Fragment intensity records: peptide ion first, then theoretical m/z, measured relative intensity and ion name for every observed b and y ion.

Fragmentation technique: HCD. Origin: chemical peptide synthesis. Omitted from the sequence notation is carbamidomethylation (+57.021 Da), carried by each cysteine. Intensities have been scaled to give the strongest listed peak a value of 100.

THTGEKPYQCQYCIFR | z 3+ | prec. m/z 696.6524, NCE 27
175.119 5 y1
239.114 77 b2
322.187 3 y2
340.162 11 b3
435.271 3 y3
457.722 1 b8++
521.751 1 b9++
523.731 2 y7++
526.226 2 b5
587.760 2 y8++
595.302 8 y4
601.767 3 b10++
654.321 2 b6
665.796 2 b11++
717.818 10 y10++
747.328 4 b12++
758.365 11 y5
781.866 7 y11++
827.343 1 b13++
846.387 2 y12++
874.898 30 y13++
886.424 8 y6
914.437 2 b8
925.422 100 y14++
1042.495 2 b9
1046.455 13 y7
1174.513 4 y8
1337.577 2 y9
1434.629 13 y10

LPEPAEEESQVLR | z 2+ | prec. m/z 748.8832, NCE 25
175.119 7 y1
211.144 22 b2
288.203 6 y2
340.187 60 b3
387.271 4 y3
508.277 4 b5
515.330 1 y4
530.767 1 y9++
579.293 88 y10++
602.362 11 y5
637.319 8 b6
643.815 16 y11++
692.341 89 y12++
731.405 13 y6
766.362 3 b7
860.447 19 y7
895.404 3 b8
982.436 1 b9
989.490 11 y8
1060.527 8 y9
1110.495 1 b10
1157.580 100 y10
1209.563 3 b11
1286.622 22 y11
1322.647 1 b12
1383.675 3 y12

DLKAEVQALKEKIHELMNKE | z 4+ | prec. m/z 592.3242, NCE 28
229.118 25 b2
390.198 7 y3
392.714 10 b7++
428.232 12 b8++
450.716 9 y7++
484.774 9 b9++
507.258 9 y8++
535.310 92 b14+++
557.293 8 b5
570.978 8 y14+++
571.305 10 y9++
578.325 42 b15+++
616.019 10 b16+++
634.323 12 y5
635.827 11 y10++
647.015 66 y16+++
656.361 11 b6
659.699 12 b17+++
670.694 93 y17+++
677.390 9 b12++
697.714 18 b18+++
699.874 22 y11++
713.393 100 y18+++
740.412 31 b19+++
751.087 10 y19+++
756.416 14 y12++
763.365 13 y6
791.935 17 y13++

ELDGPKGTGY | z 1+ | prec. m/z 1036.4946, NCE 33
340.150 8 y3
397.172 14 y4
415.182 4 b4
525.267 12 y5
622.320 55 y6
640.330 13 b6
679.341 100 y7
697.352 24 b7
794.368 19 y8
798.399 23 b8
855.421 14 b9

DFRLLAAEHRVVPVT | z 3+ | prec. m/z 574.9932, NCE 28
110.071 1 imm. H
120.066 23 y1
316.187 15 y3
358.708 1 b6++
527.277 2 b9++
605.328 4 b10++
654.862 11 b11++
704.396 100 b12++
716.409 2 b6
730.938 3 y13++
752.923 2 b13++
787.446 2 b7
802.457 66 b14++
807.484 3 y7
916.489 4 b8
936.526 1 y8

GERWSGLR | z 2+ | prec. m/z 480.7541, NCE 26
175.119 83 y1
187.071 22 b2
288.203 2 y2
343.172 30 b3
345.224 15 y3
387.722 100 y6++
432.257 40 y4
529.252 3 b4
616.284 13 b5
618.336 71 y5
673.305 32 b6
786.389 86 b7

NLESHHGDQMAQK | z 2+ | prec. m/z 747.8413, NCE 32
147.113 49 y1
228.134 69 b2
275.171 39 y2
346.208 55 y3
357.177 36 b3
477.249 28 y4
509.720 72 b9++
526.241 25 y9++
569.757 46 y10++
575.241 36 b10++
581.268 33 b5
605.308 27 y5
610.759 51 b11++
634.278 28 y11++
674.789 23 b12++
690.820 25 y12++
718.327 31 b6
777.356 77 y7
890.375 47 b8
914.415 100 y8
1018.434 36 b9
1051.474 24 y9
1138.506 25 y10
1149.474 37 b10
1220.511 63 b11
1267.548 21 y11

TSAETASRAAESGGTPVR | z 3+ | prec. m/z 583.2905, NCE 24
175.119 1 y1
189.087 26 b2
260.124 5 b3
337.185 4 y7++
371.240 8 y3
389.167 11 b4
401.706 1 y8++
402.696 4 b8++
437.225 1 y9++
438.215 9 b9++
472.288 3 y4
473.733 8 b10++
490.214 3 b5
538.254 17 b11++
550.794 3 y11++
561.251 4 b6
581.770 10 b12++
586.331 20 y6
594.310 24 y12++
610.281 4 b13++
629.829 34 y13++
638.792 3 b14++
648.284 1 b7
673.363 21 y7
680.352 69 y14++
689.316 3 b15++
744.874 52 y15++
780.392 100 y16++
787.376 1 b17++
802.405 10 y8
804.385 1 b8
823.908 16 y17++
873.442 2 y9
875.422 3 b9
944.480 1 y10
946.459 4 b10
1075.501 2 b11

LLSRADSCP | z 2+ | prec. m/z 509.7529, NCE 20
116.071 86 y1
227.175 11 b2
276.101 9 y2
452.221 13 b8++
656.373 13 b6
743.405 16 b7
792.331 29 y7
903.435 100 b8

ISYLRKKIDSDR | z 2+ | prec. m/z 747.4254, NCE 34
175.119 100 y1
290.146 3 y2
377.178 72 y3
492.205 5 y4
605.289 6 y5
633.372 4 b5
660.370 7 b11++
733.384 10 y6
861.479 12 y7
889.562 5 b7
1117.673 60 b9
1319.732 48 b11

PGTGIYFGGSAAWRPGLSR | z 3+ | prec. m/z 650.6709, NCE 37
155.081 43 b2
175.119 44 y1
256.129 17 b3
262.151 4 y2
313.151 42 b4
426.235 11 b5
507.286 4 y9++
529.309 38 y5
579.312 9 y11++
589.298 4 b6
607.823 43 y12++
681.357 67 y13++
762.889 100 y14++
819.431 20 y15++
847.942 25 y16++
898.466 16 y17++
926.976 34 y18++

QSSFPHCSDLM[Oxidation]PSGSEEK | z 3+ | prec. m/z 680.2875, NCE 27
147.113 4 y1
216.098 5 b2
276.155 6 y2
303.130 1 b3
367.172 25 y7++
440.689 7 y8++
497.232 1 y9++
523.703 2 b9++
549.251 6 y5
580.245 3 b10++
636.284 7 y6
653.763 4 b11++
678.276 2 y12++
733.336 100 y7
746.806 4 y13++
795.332 15 y14++
868.866 1 y15++
880.372 12 y8
912.382 11 y16++
946.875 1 b17++
955.898 5 y17++
993.456 3 y9
1046.400 2 b9
1108.483 2 y10
1159.484 3 b10
1195.515 3 y11
1306.519 2 b11
1355.545 2 y12

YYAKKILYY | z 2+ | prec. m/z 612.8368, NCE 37
182.081 85 y1
327.134 80 b2
345.145 100 y2
384.226 4 b6++
398.171 22 b3
414.255 3 y6++
440.768 6 b7++
449.773 11 y7++
526.266 16 b4
531.305 19 y8++
654.361 24 b5
699.408 29 y5
767.445 47 b6
827.503 22 y6
880.529 59 b7
898.540 36 y7
1043.592 4 b8
1061.603 6 y8